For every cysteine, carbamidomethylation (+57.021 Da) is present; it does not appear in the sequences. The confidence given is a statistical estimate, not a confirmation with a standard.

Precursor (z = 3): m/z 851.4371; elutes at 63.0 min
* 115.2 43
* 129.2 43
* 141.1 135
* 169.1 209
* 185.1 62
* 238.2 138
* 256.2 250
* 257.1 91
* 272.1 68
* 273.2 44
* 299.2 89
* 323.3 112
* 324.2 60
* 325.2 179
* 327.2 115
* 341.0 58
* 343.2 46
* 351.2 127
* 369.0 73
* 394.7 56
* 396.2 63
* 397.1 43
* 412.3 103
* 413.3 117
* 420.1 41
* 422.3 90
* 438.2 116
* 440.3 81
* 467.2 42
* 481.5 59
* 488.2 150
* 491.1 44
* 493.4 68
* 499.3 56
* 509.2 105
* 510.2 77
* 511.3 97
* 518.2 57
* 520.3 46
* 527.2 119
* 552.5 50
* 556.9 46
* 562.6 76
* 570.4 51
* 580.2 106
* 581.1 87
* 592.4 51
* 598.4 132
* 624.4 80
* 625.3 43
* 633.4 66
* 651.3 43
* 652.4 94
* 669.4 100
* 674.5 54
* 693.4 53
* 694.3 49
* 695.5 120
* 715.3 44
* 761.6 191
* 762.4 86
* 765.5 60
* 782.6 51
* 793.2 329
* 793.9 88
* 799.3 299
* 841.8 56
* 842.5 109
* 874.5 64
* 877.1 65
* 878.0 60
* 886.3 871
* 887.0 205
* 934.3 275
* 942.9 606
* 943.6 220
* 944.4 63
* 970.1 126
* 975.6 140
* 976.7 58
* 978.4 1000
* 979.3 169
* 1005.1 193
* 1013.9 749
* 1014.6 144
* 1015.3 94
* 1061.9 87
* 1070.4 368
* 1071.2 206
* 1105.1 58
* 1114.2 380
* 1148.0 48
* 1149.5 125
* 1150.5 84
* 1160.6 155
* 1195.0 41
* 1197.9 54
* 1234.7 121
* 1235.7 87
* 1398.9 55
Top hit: ASPASLAALANTSYSTATISADRGQK
Estimated confidence: 99%
Calculated monoisotopic mass: 2551.2878 Da
Precursor error: +0.7 ppm
Share of listed intensity explained: 50%
Backbone bonds with an ion: 14 of 25
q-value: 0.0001
Order not fixed by the main ion series: A1-S2, A10-N11, T12-Y14, S15-A17, A21-K26
Ions assigned:
| m/z | ion |
|---|---|
| 141.1 | b2-H2O+ |
| 238.2 | b3-H2O+ |
| 256.2 | b3+ |
| 299.2 | a4+ |
| 327.2 | b4+ |
| 396.2 | b5-H2O+ |
| 488.2 | y4+ or y9++ |
| 499.3 | a6+ |
| 509.2 | b6-H2O+ |
| 527.2 | b6+ |
| 570.4 | a7+ |
| 598.4 | b7+ |
| 652.4 | y19+++ or b8-NH3+ |
| 669.4 | b8+ |
| 674.5 | y6+ |
| 761.6 | y7+ |
| 762.4 | y7+ 13C |
| 782.6 | b9+ |
| 793.2 | y15++ |
| 874.5 | y8+ |
| 886.3 | y17++ |
| 942.9 | y18++ |
| 975.6 | y9+ |
| 976.7 | y9+ 13C |
| 978.4 | y19++ |
| 1013.9 | y20++ |
| 1070.4 | y21++ |
| 1149.5 | y23++ |
| 1197.9 | y24++ |
| 1234.7 | y12+ |
| 1235.7 | y12+ 13C |

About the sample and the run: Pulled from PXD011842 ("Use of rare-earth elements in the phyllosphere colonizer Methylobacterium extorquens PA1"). The sample under study is from Methylorubrum extorquens PA1. Sample conditions: strain: PA1; material: bacterial cells. Protein digestion was performed with trypsin. Peptides were fragmented with HCD and the spectra were recorded on Orbitrap Fusion. Fragment tolerance: 0.5 m/z.